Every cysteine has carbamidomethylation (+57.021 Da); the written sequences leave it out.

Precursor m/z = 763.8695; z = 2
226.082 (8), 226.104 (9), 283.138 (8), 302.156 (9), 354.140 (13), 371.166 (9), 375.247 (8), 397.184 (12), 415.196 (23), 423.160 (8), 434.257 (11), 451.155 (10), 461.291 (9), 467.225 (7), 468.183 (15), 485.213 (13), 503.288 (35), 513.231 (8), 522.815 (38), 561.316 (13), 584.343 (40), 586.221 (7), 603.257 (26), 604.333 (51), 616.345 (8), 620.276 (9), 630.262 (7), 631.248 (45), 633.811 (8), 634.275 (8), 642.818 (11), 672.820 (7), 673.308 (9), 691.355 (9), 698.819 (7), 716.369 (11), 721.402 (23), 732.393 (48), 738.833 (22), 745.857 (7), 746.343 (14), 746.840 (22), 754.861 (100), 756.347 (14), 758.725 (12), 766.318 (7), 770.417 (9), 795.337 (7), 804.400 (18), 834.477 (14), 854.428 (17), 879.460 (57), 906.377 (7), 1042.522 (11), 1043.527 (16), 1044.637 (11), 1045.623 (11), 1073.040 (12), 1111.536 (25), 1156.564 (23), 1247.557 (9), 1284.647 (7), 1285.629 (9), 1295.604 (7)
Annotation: 754.861 precursor-H2O++; 879.460 y7; 604.333 y5; 732.393 y6; 631.248 b5-NH3; 503.288 y4; 1156.564 y9; 468.183 b4-NH3; 354.140 b3-NH3; 485.213 b4; 642.818 y10++; 1042.522 y8; 371.166 b3; 633.811 y10-H2O++; 226.082 b2-NH3; 1284.647 y10; 795.337 b6; 906.377 b7-NH3; 630.262 b5-H2O
Peptide call: QNQNYFQTEVQK [0.99]
PTMs: none
Formula: C66H99N19O23
Calculated mass: 1525.7161 Da
Mass error: +5.5 ppm
Bonds covered: 7 of 11
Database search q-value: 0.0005
Precursor neutral mass: 1525.724 Da
Residues whose order the peaks leave open: Q1-N2, E9-K12
Likely also present: RYIQENEQADPLIHPPDKK, 3+, precursor 764.40. Ions: 561.316 b4; 584.343 y5; 721.402 y6; 804.400 b6

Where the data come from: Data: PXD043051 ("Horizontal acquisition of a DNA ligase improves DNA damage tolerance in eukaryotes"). The specimen is from Adineta vaga. Experimental condition: material: whole animal soluble protein extract. Proteolytic enzyme: trypsin. Instrument used: timsTOF Pro.